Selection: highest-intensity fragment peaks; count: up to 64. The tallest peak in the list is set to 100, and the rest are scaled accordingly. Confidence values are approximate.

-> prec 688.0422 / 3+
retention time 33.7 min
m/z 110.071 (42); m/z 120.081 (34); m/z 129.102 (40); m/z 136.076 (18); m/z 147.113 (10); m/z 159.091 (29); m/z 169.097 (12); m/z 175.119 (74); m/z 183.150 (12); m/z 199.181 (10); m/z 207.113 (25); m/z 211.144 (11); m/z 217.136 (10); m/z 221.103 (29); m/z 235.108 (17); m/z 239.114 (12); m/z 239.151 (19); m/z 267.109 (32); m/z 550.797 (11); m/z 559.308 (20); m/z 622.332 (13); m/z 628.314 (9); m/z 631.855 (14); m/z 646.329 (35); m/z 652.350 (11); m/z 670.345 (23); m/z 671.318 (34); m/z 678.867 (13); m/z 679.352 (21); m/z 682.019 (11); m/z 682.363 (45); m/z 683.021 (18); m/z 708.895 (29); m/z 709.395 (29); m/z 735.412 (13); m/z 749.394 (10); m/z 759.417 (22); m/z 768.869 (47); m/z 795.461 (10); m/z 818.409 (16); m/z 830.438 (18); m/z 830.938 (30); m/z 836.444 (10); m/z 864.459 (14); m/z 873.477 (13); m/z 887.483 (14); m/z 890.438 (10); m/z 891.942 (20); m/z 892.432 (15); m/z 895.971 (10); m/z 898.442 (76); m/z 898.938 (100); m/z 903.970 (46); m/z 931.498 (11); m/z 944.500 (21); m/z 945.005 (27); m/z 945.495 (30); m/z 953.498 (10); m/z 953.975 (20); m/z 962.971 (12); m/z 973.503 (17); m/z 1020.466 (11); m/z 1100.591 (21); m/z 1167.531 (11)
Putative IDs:
* VRFNEIWPRELGYINR, 99%
Elemental formula: C95H144N28O24
Cleavages seen: 12 of 15
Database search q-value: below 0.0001
Source protein: DNA-directed RNA polymerase subunit beta' (rpoC, B2UQY1)
Protein's organism: Akkermansia muciniphila
Order not fixed by the main ion series: V1-R2, N4-E5, P8-R9
Fragment ions: 120.08 b2-NH3^2+, 136.08 Y immonium, 159.09 W immonium, 175.12 y1, 239.15 b2-NH3, 550.80 y9-NH3^2+, 559.31 y9^2+, 622.33 y5, 628.31 b5-H2O, 646.33 b5, 652.35 y10^2+, 682.36 prec-NH3^3+, 708.90 y11^2+, 709.40 y11^2+ M+1, 735.41 y6, 749.39 b12^2+, 759.42 b6, 830.44 y13^2+, 830.94 b13^2+, 864.46 y7, 887.48 b14^2+, 903.97 y14^2+, 944.50 b15^2+, 945.01 b15^2+ M+1, 945.50 b7, 973.50 y15-NH3^2+, 1100.59 y9-NH3

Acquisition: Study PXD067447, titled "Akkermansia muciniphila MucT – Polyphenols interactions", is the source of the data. Sample source (organism): Akkermansia muciniphila ATCC BAA-835. Recorded for this sample: strain: MucT (ATCC BAA-835); material: cells; medium: basal medium; treatment: vehicle control; time: 21 h. Cleaved with trypsin. Run on Orbitrap Exploris 480, fragmented with HCD.